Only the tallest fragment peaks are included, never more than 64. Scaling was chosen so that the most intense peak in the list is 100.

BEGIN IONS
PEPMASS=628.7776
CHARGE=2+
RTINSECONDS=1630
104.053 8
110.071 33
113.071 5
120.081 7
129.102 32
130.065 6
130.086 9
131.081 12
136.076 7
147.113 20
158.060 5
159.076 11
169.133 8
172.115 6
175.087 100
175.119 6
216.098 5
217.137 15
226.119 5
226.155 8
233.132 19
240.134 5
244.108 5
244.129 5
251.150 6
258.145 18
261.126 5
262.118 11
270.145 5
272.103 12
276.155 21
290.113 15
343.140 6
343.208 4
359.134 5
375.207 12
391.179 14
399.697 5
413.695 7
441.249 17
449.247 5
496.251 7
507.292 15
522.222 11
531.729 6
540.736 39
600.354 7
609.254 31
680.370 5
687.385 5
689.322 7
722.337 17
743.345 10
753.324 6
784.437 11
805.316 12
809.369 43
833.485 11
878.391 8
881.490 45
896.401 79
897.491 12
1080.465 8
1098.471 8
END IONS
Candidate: ASW[Oxidation]SSLSMDEK - strong
Modified residues: oxidation on W3
Chemical formula: C52H81N13O21S
Error: +1.3 ppm
Matched intensity: 48%
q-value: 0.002
Source protein: Cytochrome c oxidase subunit 4 isoform 1, mitochondrial (COX4I1, P13073)
Protein positions: 68-78
Species: Homo sapiens
Residues the ladder does not order: A1-S2
Interpreted peaks: 147.113 -> y1 | 276.155 -> y2 | 391.179 -> y3 | 522.222 -> y4 | 609.254 -> y5 | 722.337 -> y6 | 809.369 -> y7 | 896.401 -> y8 | 1098.471 -> y9 | 159.076 -> b2 | 129.102 -> y1-H2O | 130.086 -> y1-NH3 | 258.145 -> y2-H2O | 878.391 -> y8-H2O | 1080.465 -> y9-H2O | 540.736 -> y9-H2O++ | 343.140 -> b3-H2O | 131.081 -> a2 | 262.118 -> SW[Oxidation]-CO internal | 272.103 -> SW[Oxidation]-H2O internal | 290.113 -> SW[Oxidation] internal | 104.053 -> Imm-M

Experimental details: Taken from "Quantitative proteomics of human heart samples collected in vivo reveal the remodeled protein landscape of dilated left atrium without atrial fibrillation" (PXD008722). Species sampled: Homo sapiens. Experimental condition: material: right atrium biopsy; clinical group: mitral valve regurgitation; fraction: 6. Proteolysis: trypsin. The instrument in this experiment was Q Exactive; ions were fragmented by HCD.